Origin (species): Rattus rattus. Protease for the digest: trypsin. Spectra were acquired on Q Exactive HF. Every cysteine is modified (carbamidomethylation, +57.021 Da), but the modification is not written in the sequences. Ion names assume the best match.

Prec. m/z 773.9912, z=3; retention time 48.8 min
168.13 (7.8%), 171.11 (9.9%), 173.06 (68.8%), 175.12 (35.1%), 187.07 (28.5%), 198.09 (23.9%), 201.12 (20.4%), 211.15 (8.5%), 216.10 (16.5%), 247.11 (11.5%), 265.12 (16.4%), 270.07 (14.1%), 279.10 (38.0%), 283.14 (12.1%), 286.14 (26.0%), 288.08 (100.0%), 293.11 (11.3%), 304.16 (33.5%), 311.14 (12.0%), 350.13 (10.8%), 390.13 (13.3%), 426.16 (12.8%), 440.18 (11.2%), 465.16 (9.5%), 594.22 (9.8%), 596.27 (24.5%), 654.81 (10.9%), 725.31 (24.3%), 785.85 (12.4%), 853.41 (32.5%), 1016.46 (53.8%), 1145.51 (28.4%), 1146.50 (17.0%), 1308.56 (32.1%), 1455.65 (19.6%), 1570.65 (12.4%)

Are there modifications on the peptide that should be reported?
None to report.

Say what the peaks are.
int. LG (171.11); b2 (173.06); y1 (175.12); int. GE (187.07); int. EY-CO (265.12); b3-H2O (270.07); int. YD (279.10); int. FY-CO (283.14); int. GDL (286.14); b3 (288.08); int. EY (293.11); y2 (304.16); int. FY (311.14); int. GEY (350.13); int. YDF (426.16); b5-H2O (440.18); int. GEYD (465.16); y4 (596.27); y5 (725.31); y11^2+ (785.85); y6 (853.41); y7 (1016.46); y8 (1145.51); y9 (1308.56); y10 (1455.65); y11 (1570.65)

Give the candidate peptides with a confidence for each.
1) DGDLGEYDFYEYKEYEER, probability 99%